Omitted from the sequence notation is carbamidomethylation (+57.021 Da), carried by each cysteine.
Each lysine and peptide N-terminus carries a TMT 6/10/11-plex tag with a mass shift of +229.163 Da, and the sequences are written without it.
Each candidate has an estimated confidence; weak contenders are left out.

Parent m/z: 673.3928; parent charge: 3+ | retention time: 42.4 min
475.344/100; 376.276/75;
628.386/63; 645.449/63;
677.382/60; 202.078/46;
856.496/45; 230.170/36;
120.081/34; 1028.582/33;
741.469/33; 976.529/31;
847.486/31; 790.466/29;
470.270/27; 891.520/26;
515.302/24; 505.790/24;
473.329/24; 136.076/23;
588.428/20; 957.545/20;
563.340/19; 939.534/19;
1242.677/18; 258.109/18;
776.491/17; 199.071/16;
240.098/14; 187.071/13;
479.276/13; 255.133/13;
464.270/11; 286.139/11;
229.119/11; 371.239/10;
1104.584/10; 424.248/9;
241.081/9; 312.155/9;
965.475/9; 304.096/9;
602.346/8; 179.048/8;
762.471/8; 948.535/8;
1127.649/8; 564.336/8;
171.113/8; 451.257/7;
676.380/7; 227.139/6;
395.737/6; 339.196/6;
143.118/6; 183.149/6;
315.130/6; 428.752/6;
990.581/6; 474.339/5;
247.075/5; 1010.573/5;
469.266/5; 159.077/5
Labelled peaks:
376.28,y1 +K
475.34,y2 +V
588.43,y3 +I
645.45,y4 +G
776.49,y5 +M
891.52,y6 +D
990.58,y7 +V
515.30,b3 +VGE
628.39,b4 +I
741.47,b5 +L
856.50,b6 +D
957.55,b7 +T
1028.58,b8 +A
1127.65,b9 +V
1242.68,b10 +D
939.53,b7-H2O
1010.57,b8-H2O
143.12,internal AV-CO
159.08,internal GE-CO
171.11,internal AV
187.07,internal GE
229.12,internal LD
247.08,internal DM
286.14,internal AVD
304.10,internal DMG
230.17,intact tag
Proposed sequence: VGEILDTAVDMGIVK
How sure: firm
Formula: C84[13C]8H158N18[15N]2O27S; Monoisotopic mass: 2017.1535 Da; From protein: Protein RecA (recA, A0A1Z3W4L6); Residues: 274-288; Measured neutral mass: 2017.157 Da; Stretches of unproven order: V1-E3

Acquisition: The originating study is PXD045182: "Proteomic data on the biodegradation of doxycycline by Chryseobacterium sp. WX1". Taxonomy: Chryseobacterium sp. P567. Conditions of this sample: strain: WX1; material: cells; time: 24 h; medium: doxycycline degradation medium. The digestion used trypsin. For these measurements the instrument was Orbitrap Exploris 480 and fragmentation was done by HCD.